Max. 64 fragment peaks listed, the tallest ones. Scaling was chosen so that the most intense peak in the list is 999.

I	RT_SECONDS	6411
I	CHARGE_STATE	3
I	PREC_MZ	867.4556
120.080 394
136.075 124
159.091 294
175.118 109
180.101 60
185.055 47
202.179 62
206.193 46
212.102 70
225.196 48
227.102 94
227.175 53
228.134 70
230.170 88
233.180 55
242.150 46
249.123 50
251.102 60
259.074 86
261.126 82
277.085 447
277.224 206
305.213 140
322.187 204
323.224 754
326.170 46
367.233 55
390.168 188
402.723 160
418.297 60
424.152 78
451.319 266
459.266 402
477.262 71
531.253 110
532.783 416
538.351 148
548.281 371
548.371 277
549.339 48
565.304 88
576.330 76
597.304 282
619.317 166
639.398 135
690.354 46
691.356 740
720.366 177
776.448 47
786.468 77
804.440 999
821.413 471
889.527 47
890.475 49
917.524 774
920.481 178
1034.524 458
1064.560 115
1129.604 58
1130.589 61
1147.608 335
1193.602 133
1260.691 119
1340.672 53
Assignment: [TMTpro]-GDVDILM[Oxidation]EFLLNVTTAPEFR, probability 0.99
PTMs: a TMTpro tag on the N-terminus and oxidation on M7; Elemental formula: C111[13C]7H187N25[15N]2O36S; Theoretical neutral mass: 2599.3528 Da; Error: -3.0 ppm; Backbone bonds with an ion: 17 of 19; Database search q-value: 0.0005; Protein match: Cytochrome b-c1 complex subunit 2, mitochondrial (UQCRC2, P22695); Measured neutral mass: 2599.345 Da; Order not fixed by the main ion series: G1-D2, P17-E18
Labelled peaks: 804.440 is b5, 917.524 is b6, 691.356 is b4, 821.413 is y7, 1034.524 is y9, 277.085 is internal M[Oxidation]E, 120.080 is imm. F, 548.281 is y4, 1147.608 is y10, 322.187 is y2, 390.168 is internal LM[Oxidation]E, 920.481 is y8, 720.366 is y6, 619.317 is y5, 305.213 is whole tag, 1193.602 is b8, 1260.691 is y11, 1064.560 is b7, 531.253 is y4-NH3, 175.118 is y1, 227.102 is internal PE, 565.304 is y10-H2O++, 259.074 is internal M[Oxidation]E-H2O, 261.126 is internal LM[Oxidation], 424.152 is internal M[Oxidation]EF, 576.330 is b3, 477.262 is b2, 228.134 is internal LN, 1130.589 is y10-NH3, 1129.604 is y10-H2O, 1340.672 is b9, 227.175 is internal IL, 776.448 is a5, 889.527 is a6

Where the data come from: Taxon: Homo sapiens. Proteins were subjected to digestion with trypsin. Acquisition details: instrument Orbitrap Exploris 480, fragmentation HCD.